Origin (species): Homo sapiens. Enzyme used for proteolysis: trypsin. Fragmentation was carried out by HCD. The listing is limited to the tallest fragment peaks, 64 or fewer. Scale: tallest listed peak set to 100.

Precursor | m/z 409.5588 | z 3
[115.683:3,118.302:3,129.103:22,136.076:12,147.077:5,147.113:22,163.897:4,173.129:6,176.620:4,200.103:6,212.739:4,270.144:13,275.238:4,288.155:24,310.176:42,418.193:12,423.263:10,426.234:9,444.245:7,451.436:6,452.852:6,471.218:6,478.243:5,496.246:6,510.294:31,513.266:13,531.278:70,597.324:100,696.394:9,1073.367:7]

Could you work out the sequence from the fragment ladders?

The precursor sits at m/z 409.5588 with charge 3+, so the neutral mass is 1225.655 Da.

Reading from the C-terminal end, the y series starts at water plus a proton (19.018):
y1 147.113: +128.095 = K
y2 310.176: +163.063 = Y
y3 423.263: +113.087 = L/I
y4 510.294: +87.031 = S
y5 597.324: +87.030 = S
y6 696.394: +99.070 = V
Last y ion to whole peptide (MH+): 530.27 = residues left unassigned

With a proton (1.007) as the starting point, the b ladder from the N-terminus reads:
b? 418.193: +417.186 = residues left unassigned
b? 531.278: +113.085 = L/I

Partial sequence: <gap 417.186>LVSSLYK. Each L may be isoleucine.

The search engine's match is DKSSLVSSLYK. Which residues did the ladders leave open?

DKSS weighs 417.186, for the gap of 417.186.
Peptide mass: 1225.655 Da (calculated).

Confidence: confident, 99%
Fragment matches: 597.324 = y5; 531.278 = b5; 310.176 = y2; 510.294 = y4; 288.155 = int(SSL); 129.103 = y1-H2O; 147.113 = y1; 513.266 = b5-H2O; 270.144 = int(SSL-H2O); 136.076 = imm(Y); 418.193 = b4; 423.263 = y3; 696.394 = y6; 147.077 = y2-NH3++